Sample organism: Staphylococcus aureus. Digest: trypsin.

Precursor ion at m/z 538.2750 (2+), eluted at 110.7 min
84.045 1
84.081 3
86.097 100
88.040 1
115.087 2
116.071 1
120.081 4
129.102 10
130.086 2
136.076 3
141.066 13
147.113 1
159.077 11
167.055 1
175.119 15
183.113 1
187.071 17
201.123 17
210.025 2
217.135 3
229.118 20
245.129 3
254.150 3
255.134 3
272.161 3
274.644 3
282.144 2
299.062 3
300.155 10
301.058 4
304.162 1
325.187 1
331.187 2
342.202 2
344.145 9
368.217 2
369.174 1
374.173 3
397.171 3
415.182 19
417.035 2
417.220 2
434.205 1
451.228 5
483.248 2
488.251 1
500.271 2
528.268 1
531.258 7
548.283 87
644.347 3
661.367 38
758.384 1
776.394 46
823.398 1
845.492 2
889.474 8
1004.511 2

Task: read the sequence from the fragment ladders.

Precursor m/z 538.2750 at 2+ works out to 1074.535 Da neutral mass.

The y series is read from the C-terminus and starts from water plus a proton (19.018):
y1 175.119: +156.101 = R
y2 304.162: +129.043 = E
y3 451.228: +147.066 = F
y4 548.283: +97.055 = P
y5 661.367: +113.084 = L/I
y6 776.394: +115.027 = D
y7 889.474: +113.080 = L/I
y8 1004.511: +115.037 = D
MH+ minus the last y ion: 71.03 = A

b-ion series, N-terminus onward, starting at 1.007 (a proton):
b? 187.071: +186.064 = a gap consistent with W, or A + D, or E + G
b? 300.155: +113.084 = L/I
b? 415.182: +115.027 = D
b? 528.268: +113.086 = L/I

Result: ADIDLPFER, 1074.535 Da (calculated). The ladders do not distinguish L from I.

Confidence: 0.99
Ion assignments: y1 at 175.119, y2 at 304.162, y3 at 451.228, y4 at 548.283, y4^2 at 274.644, y5 at 661.367, y5^2 at 331.187, y6 at 776.394, y7 at 889.474, y8 at 1004.511, b2 at 187.071, b3 at 300.155, b4 at 415.182, b5 at 528.268, y3-17 at 434.205, y4-17 at 531.258, y5-17 at 644.347, y6-18 at 758.384, b3-18 at 282.144, b4-18 at 397.171, a2 at 159.077, a3 at 272.161, a5 at 500.271, int DI-28 at 201.123, int PF-28 at 217.135, int DI at 229.118, int PF at 245.129, int IDL at 342.202, int DID at 344.145, int PFE at 374.173, E-18 immonium at 84.045, L/I immonium at 86.097, D immonium at 88.040, F immonium at 120.081